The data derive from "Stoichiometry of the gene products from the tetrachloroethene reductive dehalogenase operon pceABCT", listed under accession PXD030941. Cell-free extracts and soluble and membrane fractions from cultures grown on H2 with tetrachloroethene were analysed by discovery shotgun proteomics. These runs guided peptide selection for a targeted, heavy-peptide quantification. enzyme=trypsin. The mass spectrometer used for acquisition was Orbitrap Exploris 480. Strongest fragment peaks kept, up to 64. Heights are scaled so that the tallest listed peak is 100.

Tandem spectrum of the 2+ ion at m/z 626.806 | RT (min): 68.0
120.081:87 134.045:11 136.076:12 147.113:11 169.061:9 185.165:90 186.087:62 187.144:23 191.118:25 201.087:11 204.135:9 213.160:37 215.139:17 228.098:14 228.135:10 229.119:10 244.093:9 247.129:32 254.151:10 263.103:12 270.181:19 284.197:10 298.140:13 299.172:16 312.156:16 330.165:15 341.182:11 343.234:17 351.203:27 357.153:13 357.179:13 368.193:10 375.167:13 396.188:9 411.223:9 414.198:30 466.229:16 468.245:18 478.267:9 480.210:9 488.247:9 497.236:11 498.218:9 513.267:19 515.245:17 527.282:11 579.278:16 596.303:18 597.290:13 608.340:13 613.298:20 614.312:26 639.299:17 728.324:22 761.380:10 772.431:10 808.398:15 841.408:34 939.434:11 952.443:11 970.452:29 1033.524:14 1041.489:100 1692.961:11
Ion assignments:
- y1 +D, 134.045
- y2 +L, 247.129
- y6, 639.299
- b2 +AN, 186.087
- b3 +I, 299.172
- b4 +D, 414.198
- b5 +T, 515.245
- b6 +V, 614.312
- b7 +F, 761.380
- y2-H2O, 229.119
- y3-H2O, 330.165
- b2-NH3, 169.061
- b4-H2O, 396.188
- b5-H2O, 497.236
- b5-NH3, 498.218
- b6-H2O, 596.303
- b6-NH3, 597.290
- Imm-F, 120.081
Call: ANIDTVFGSTLD
Assignment confidence: 99%
Cleavages seen: 8 of 11
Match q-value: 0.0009
Observed mass: 1251.597 Da
Termini: one end was not made by the enzyme